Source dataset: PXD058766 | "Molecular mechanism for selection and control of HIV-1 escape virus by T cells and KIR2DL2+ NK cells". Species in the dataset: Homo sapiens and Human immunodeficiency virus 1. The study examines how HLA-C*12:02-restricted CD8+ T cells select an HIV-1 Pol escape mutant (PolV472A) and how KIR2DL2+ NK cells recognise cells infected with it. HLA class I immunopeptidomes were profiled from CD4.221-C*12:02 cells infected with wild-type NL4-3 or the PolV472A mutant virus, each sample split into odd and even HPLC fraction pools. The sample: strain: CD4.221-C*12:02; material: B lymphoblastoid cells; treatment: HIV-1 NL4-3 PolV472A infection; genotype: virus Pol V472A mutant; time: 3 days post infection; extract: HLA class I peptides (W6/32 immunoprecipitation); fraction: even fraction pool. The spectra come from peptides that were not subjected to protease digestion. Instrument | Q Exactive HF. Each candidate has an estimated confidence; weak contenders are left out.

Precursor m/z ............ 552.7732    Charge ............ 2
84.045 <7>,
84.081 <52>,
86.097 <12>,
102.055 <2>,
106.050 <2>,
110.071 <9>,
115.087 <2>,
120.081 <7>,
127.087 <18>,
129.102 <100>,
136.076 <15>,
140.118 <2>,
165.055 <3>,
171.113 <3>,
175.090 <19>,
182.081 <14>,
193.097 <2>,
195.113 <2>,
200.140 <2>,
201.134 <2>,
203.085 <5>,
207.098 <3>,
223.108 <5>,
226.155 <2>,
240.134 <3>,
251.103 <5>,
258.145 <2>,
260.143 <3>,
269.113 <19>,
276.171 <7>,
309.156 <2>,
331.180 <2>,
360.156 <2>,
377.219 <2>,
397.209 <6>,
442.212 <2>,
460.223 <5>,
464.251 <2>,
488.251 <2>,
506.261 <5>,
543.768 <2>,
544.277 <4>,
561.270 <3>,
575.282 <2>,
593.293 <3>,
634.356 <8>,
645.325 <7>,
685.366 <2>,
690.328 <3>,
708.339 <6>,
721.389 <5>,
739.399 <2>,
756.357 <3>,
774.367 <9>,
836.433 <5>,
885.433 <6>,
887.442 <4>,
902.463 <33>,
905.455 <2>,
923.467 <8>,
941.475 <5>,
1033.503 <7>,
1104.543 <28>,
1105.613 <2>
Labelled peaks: 182.081 [y1 +Y], 269.113 [y2 +S], 397.209 [y3 +K], 544.277 [y4 +F], 645.325 [y5 +T], 774.367 [y6 +E], 902.463 [y7 +K], 1033.503 [y8 +M], 203.085 [b2 +AM], 331.180 [b3 +K], 460.223 [b4 +E], 561.270 [b5 +T], 708.339 [b6 +F], 836.433 [b7 +K], 923.467 [b8 +S], 251.103 [y2-H2O], 756.357 [y6-H2O], 885.433 [y7-NH3], 442.212 [b4-H2O], 690.328 [b6-H2O], 905.455 [b8-H2O], 175.090 [a2], 543.768 [parent-H2O++], 1104.543 [parent], 377.219 [internal TFK], 464.251 [internal TFKS], 506.261 [internal KETF], 84.045 [imm. E-H2O], 84.081 [imm. K-NH3], 102.055 [imm. E], 120.081 [imm. F], 136.076 [imm. Y]
Leading candidate: AMKETFKSY [high, 99%]
Modified residues: none; Calculated monoisotopic mass: 1103.5321 Da; Mass error: -0.3 ppm; Bonds covered: 8 of 8; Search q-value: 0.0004; Protein: Glutamine and serine-rich protein 1 (QSER1, Q2KHR3); Location: 1544-1552; Precursor neutral mass: 1103.532 Da; Order not fixed by the main ion series: none